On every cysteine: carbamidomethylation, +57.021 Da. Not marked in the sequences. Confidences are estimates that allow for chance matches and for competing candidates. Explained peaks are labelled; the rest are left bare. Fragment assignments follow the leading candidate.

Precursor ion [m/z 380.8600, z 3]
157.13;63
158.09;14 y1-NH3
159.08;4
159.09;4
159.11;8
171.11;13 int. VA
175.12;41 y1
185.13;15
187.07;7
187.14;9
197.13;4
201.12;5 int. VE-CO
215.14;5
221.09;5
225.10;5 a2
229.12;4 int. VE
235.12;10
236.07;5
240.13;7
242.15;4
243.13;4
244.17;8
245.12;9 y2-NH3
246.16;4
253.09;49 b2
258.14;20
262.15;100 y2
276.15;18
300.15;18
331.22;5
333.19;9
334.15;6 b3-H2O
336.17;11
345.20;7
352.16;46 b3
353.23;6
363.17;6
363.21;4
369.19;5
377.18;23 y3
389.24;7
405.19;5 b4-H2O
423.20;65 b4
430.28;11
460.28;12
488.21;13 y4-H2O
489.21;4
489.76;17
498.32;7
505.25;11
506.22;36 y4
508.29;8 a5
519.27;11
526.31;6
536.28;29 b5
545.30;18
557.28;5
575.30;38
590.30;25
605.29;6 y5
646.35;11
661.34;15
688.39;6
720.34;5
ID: DHVALVEDSR
Certainty: confident, 99%
Theoretical neutral mass: 1139.5571 Da; Precursor mass error: +0.9 ppm; Share of listed intensity explained: 50%; Bond coverage: 8 of 9; Protein's organism: Ruegeria pomeroyi; Order not fixed by the main ion series: D1-H2
Apparently also in the isolation window: ALDAIEK [z=2] - 185.13 (b2) | 276.15 (y2) | 300.15 (b3) | 389.24 (y3) | 460.28 (y4) | 688.39 (y6)

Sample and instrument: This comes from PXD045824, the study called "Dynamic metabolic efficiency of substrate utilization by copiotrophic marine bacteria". Organisms in this study: Alteromonas macleodii and Ruegeria pomeroyi DSS-3. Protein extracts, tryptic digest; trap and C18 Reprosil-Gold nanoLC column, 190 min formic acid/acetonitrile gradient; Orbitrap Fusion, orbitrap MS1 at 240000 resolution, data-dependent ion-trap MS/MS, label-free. Sample conditions: strain: DSS-3; material: cells; medium: acetate. Protease used: trypsin. The experiment used Orbitrap Fusion as its mass spectrometer.